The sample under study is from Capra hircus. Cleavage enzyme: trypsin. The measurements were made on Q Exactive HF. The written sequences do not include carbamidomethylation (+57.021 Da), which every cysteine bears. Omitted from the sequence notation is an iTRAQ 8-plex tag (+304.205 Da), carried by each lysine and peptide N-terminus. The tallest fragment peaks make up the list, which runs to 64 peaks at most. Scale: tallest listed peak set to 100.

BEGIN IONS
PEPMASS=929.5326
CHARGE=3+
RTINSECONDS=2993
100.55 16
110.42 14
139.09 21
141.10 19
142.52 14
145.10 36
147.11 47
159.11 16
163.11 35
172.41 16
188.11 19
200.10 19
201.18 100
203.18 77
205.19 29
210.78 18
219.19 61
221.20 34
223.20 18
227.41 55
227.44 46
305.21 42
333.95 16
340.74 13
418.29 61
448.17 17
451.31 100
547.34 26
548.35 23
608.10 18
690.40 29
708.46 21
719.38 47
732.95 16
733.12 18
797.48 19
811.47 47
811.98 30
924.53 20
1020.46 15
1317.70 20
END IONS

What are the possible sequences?
* LEGDLKDLELQTDSAVK, 0.99

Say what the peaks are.
418.29 is b1; 451.31 is y1; 547.34 is b2; 690.40 is b7^2; 708.46 is y4; 719.38 is b4; 811.47 is b9^2; 924.53 is y6

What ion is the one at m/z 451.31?
The annotation at m/z 451.31 is y1, which stands for the last residue (K), charge 1+.

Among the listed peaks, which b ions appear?
b1, b2, b4, b7 and b9.